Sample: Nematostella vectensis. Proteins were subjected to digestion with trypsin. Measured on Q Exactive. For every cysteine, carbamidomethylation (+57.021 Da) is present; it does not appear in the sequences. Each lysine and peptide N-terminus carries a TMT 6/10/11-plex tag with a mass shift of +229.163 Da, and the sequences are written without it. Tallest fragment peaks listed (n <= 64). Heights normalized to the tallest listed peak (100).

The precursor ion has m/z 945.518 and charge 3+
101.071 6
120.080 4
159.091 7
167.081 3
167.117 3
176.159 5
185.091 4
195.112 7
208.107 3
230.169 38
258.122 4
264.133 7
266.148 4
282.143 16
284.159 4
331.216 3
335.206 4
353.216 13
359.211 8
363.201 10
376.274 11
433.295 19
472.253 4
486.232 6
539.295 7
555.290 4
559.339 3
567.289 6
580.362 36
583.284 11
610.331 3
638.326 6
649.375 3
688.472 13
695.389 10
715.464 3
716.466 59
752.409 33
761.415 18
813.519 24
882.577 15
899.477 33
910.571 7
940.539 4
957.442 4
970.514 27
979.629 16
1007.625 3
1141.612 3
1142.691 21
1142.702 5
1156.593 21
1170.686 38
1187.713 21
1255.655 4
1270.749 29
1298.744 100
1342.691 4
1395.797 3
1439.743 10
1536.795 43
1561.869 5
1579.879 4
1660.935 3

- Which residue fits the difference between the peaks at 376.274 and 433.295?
  The gap equals 57.021 and corresponds to glycine (G), which has a residue mass of 57.021.

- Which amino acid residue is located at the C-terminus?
  It is lysine (K).

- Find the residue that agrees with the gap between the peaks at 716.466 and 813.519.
  The gap equals 97.053 and corresponds to proline (P), which has a residue mass of 97.053.

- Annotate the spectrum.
  376.274 = y1 +K, 433.295 = y2 +G, 580.362 = y3 +F, 695.389 = y4 +D, 752.409 = y5 +G, 899.477 = y6 +F, 970.514 = y7 +A, 1156.593 = y8 +W, 1255.655 = y9 +V, 1342.691 = y10 +S, 1439.743 = y11 +P, 1536.795 = y12 +P, 359.211 = b1 +E, 716.466 = b2 +K, 813.519 = b3 +P, 910.571 = b4 +P, 1007.625 = b5 +P, 1170.686 = b6 +Y, 1298.744 = b7 +Q, 1395.797 = b8 +P, 1579.879 = b10 +PS, 1561.869 = b10-H2O, 1660.935 = b11-H2O, 331.216 = a1, 688.472 = a2, 882.577 = a4, 979.629 = a5, 1142.691 = a6, 1270.749 = a7, 167.081 = PS-H2O internal, 167.117 = PP-CO internal, 185.091 = PS internal, 195.112 = PP internal, 258.122 = WA internal, 264.133 = PPS-H2O internal, 266.148 = PSV-H2O internal, 282.143 = PPS internal, 284.159 = PSV internal, 486.232 = PPYQ internal, 567.289 = PPSVW internal, 583.284 = PPPYQ internal, 638.326 = PPSVWA internal, 101.071 = imm Q, 120.080 = imm F, 159.091 = imm W, 230.169 = cleaved tag

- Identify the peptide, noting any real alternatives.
  EKPPPYQPPSVWAFGDFGK (0.99)